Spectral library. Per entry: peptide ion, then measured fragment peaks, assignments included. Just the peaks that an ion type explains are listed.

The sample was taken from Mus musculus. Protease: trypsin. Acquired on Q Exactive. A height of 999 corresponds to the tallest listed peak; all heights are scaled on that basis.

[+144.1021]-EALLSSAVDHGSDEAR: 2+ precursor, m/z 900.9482
110.071 54 immonium H
145.108 209 tag ion
158.092 51 y1-17
175.119 194 y1
229.128 34 y2-17
246.156 392 y2
253.093 46 DH internal
274.152 317 b1
317.194 68 a2
345.189 607 b2
375.197 209 y3
397.145 49 DHGS internal
430.278 367 a3
458.273 785 b3
543.363 47 a4
571.356 204 b4
634.279 112 y6
640.378 79 b5-18
727.410 74 b6-18
771.337 999 y7
798.446 65 b7-18
886.365 100 y8
1030.552 49 b9
1056.468 56 y10
1143.501 164 y11
1212.516 54 y12-18
1230.537 274 y12
1343.615 165 y13
1527.741 46 y15
How sure: 99%

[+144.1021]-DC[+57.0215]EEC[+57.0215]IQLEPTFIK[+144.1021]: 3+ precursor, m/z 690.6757
101.071 80 immonium Q
102.055 129 immonium E
120.081 156 immonium F
133.043 111 immonium C(cam)
145.109 155 tag ion
171.113 71 PT-28 internal
181.097 80 PT-18 internal
199.108 101 PT internal
242.149 99 IQ internal
260.136 201 b1
274.187 330 y1-17
276.191 74 y3^2
291.215 999 y1
328.166 98 PTF-18 internal
346.176 88 PTF internal
375.238 80 y5^2
404.299 367 y2
420.169 85 b2
549.210 239 b3
551.367 254 y3
652.414 216 y4
678.252 429 b4
749.470 544 y5
810.289 150 a5
838.283 684 b5
860.502 87 y6-18
951.365 198 b6
1079.424 174 b7
How sure: 99%

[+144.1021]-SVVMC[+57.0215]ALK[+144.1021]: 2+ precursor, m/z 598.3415
133.043 56 immonium C(cam)
145.108 262 tag ion
204.145 111 a1
232.075 48 C[+57.0215]A internal
232.141 461 b1
291.215 999 y1
292.078 42 MC[+57.0215] internal
303.215 175 a2
313.199 67 b2-18
331.210 627 b2
363.115 104 MC[+57.0215]A internal
402.283 195 a3
404.299 457 y2
430.278 673 b3
475.336 381 y3
533.326 46 a4
561.319 184 b4
589.335 48 parent-18^2
635.366 499 y4
693.355 53 a5
721.349 107 b5
766.408 692 y5
792.385 95 b6
865.477 383 y6
964.545 183 y7
How sure: 99%

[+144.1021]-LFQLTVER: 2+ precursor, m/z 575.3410
112.087 23 immonium R-17
120.081 44 immonium F
145.108 312 tag ion
157.108 17 y1-18
158.092 59 y1-17
173.129 25 TV-28 internal
175.119 494 y1
197.129 19 LT-18 internal
201.123 34 TV internal
215.139 18 LT internal
229.118 37 VE internal
230.198 129 a1
242.150 28 QL internal
258.193 222 b1
276.134 113 FQ internal
287.135 111 y2-17
304.161 56 y2
325.187 40 QLT-18 internal
343.197 19 QLT internal
386.203 41 y3-17
389.218 127 FQL internal
403.230 55 y3
405.261 72 b2
487.251 47 y4-17
490.265 31 FQLT internal
504.277 181 y4
505.325 79 a3
533.321 295 b3
566.336 17 parent-18^2
566.829 44 parent-17^2
600.335 39 y5-17
617.362 264 y5
618.412 24 a4
646.405 117 b4
727.409 54 y6-18
728.392 99 y6-17
729.447 128 b5-18
745.420 333 y6
747.452 44 b5
828.512 28 b6-18
874.480 32 y7-18
875.466 32 y7-17
892.488 999 y7
How sure: 99%

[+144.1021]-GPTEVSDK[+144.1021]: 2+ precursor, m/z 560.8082
145.108 320 tag ion
174.134 64 a1
202.130 95 b1
291.215 999 y1
406.244 62 y2
493.274 154 y3
529.273 125 b4
592.347 84 y4
628.343 58 b5
721.388 47 y5
822.436 48 y6
830.400 66 b7
919.490 85 y7
How sure: 99%